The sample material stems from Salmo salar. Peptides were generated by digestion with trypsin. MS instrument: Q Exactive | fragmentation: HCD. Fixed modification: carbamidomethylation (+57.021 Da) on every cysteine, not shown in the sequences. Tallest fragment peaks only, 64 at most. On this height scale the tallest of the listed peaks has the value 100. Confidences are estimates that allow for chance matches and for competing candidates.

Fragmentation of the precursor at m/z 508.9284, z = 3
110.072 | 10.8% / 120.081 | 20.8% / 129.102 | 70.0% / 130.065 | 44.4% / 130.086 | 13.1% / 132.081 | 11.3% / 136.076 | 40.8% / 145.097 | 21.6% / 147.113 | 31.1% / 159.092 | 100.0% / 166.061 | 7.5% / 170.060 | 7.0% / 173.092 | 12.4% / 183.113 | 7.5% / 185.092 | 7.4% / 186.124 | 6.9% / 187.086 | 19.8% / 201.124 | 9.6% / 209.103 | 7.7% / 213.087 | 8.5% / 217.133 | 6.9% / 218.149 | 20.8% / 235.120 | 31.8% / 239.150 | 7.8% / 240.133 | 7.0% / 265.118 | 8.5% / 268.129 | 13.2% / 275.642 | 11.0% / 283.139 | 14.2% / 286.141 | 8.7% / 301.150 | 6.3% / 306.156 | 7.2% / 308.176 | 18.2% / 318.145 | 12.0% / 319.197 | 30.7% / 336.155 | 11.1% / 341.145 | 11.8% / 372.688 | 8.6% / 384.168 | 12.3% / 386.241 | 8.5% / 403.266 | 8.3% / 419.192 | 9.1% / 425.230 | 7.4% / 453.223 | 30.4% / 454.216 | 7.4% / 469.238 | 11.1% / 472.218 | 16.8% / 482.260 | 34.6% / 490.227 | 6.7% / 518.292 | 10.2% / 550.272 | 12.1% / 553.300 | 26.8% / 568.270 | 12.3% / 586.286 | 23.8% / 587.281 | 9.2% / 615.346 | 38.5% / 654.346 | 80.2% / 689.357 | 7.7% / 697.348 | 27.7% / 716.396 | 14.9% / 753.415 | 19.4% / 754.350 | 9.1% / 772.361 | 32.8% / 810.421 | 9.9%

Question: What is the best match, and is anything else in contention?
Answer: DGKPSTWVTAYTAK (very high)

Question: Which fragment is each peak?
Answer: 129.102 [y1-H2O]; 130.086 [y1-NH3]; 136.076 [imm(Y)]; 145.097 [int TA-CO]; 147.113 [y1]; 159.092 [imm(W)]; 173.092 [int TA]; 185.092 [int PS]; 186.124 [int GK]; 201.124 [y2-NH3]; 218.149 [y2]; 265.118 [int YT]; 268.129 [int PST-H2O]; 283.139 [b3-H2O]; 286.141 [int PST]; 301.150 [b3]; 318.145 [int TAY-H2O]; 319.197 [y3]; 336.155 [int TAY]; 472.218 [int PSTW]; 482.260 [y4]; 553.300 [y5]; 568.270 [b6-H2O]; 586.286 [b6]; 654.346 [y6]; 753.415 [y7]; 754.350 [b7-H2O]; 772.361 [b7]
Probable co-eluting peptide: PHAFPFLTPDQKK/3 at m/z 509.28, with 235.120 [b2]; 306.156 [b3]; 403.266 [y3]; 453.223 [b4]; 518.292 [y4]; 615.346 [y5]; 697.348 [b6]; 716.396 [y6]